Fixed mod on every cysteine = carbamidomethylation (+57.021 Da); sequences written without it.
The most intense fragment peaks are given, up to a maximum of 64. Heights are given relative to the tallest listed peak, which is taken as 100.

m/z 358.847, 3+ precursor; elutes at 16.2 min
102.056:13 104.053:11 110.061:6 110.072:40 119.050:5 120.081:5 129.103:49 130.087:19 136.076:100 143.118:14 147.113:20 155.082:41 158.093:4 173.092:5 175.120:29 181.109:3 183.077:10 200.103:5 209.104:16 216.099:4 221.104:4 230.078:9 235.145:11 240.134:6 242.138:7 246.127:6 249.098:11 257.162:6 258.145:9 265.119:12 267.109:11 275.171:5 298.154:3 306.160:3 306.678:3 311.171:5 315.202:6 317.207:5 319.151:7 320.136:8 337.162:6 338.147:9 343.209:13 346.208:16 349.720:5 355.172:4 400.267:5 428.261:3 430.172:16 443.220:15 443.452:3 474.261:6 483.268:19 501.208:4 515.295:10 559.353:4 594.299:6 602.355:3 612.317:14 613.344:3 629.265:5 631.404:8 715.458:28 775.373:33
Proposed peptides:
- EAVYEHAQK [0.99]
Chemical formula: C47H71N13O16
Monoisotopic mass: 1073.5142 Da
Intensity explained: 58%
Backbone bonds with an ion: 5 of 8
Protein: Phospholipid-binding domain protein (FUT82_12620, A0A0B7GWB4)
Protein positions: 76-84
What each peak is:
m/z 147.113: y1
m/z 275.171: y2
m/z 346.208: y3
m/z 483.268: y4
m/z 242.138: y4^2
m/z 775.373: y6
m/z 129.103: y1-H2O
m/z 130.087: y1-NH3
m/z 257.162: y2-H2O
m/z 258.145: y2-NH3
m/z 594.299: y5-H2O
m/z 183.077: b2-H2O
m/z 102.056: a1
m/z 173.092: a2
m/z 181.109: HA-CO internal
m/z 200.103: AQ internal
m/z 209.104: HA internal
m/z 249.098: EH-H2O internal
m/z 267.109: EH internal
m/z 320.136: EHA-H2O internal
m/z 337.162: HAQ internal
m/z 338.147: EHA internal
m/z 430.172: YEH internal
m/z 501.208: YEHA internal
m/z 110.072: imm. H
m/z 136.076: imm. Y

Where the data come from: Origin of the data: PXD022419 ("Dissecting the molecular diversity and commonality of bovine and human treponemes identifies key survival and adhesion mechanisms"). The proteins had been digested by trypsin. Acquired on Q Exactive.